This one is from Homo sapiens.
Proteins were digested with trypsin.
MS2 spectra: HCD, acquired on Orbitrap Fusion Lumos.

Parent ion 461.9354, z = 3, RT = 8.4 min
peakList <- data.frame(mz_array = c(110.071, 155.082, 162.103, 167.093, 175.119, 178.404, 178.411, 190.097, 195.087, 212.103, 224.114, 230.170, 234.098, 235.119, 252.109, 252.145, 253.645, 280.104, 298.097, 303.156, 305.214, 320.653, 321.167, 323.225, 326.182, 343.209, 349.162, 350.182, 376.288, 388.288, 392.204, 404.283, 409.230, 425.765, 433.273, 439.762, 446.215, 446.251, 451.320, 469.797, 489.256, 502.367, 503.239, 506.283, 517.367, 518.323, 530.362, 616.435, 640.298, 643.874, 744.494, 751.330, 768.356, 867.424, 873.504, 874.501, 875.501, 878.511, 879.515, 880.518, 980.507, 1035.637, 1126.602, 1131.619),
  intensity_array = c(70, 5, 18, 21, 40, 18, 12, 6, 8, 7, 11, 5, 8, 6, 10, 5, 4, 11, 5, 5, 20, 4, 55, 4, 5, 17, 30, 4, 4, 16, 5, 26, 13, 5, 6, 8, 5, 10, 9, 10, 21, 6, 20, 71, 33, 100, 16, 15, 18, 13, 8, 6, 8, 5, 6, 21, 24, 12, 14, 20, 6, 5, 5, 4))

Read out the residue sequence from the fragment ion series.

The precursor appears at m/z 461.9354 with charge 3+; its neutral mass is 1382.784 Da.

Series: y; read from: C-terminus; start: water plus a proton (19.018):
y1 175.119: +156.101 = R
y3 343.209: +168.090 = a gap, perhaps A + P
y4 503.239: +160.030 = C(+57.02)
y5 640.298: +137.059 = H
y6 768.356: +128.058 = Q
y7 867.424: +99.068 = V
y8 980.507: +113.083 = L/I
Between the last y ion and the whole peptide (MH+): 403.28 = V with the terminal +304.21

Take a proton (1.007) as the start and read the b series from the N-terminus:
b1 404.283: +403.276 = V with the terminal +304.21
b2 517.367: +113.084 = L/I
b3 616.435: +99.068 = V
b4 744.494: +128.059 = Q

The steps fix [TMTpro]-VLVQHC[Carbamidomethyl]<gap 168.090>R, where a mass stands for residues that they leave open. Each L may be isoleucine.

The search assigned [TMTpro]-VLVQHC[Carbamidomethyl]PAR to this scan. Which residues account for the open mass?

- PA: calculated 168.090, observed 168.090
Whole peptide: calculated 1382.778 Da, measured 1382.784.

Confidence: confident, 99%
Identified fragments: 110.071: Imm-H, 175.119: y1, 305.214: tag ion, 320.653: y5^2, 326.182: y3-NH3, 343.209: y3, 376.288: a1, 404.283: b1, 503.239: y4, 517.367: b2, 616.435: b3, 640.298: y5, 744.494: b4, 751.330: y6-NH3, 768.356: y6, 867.424: y7, 980.507: y8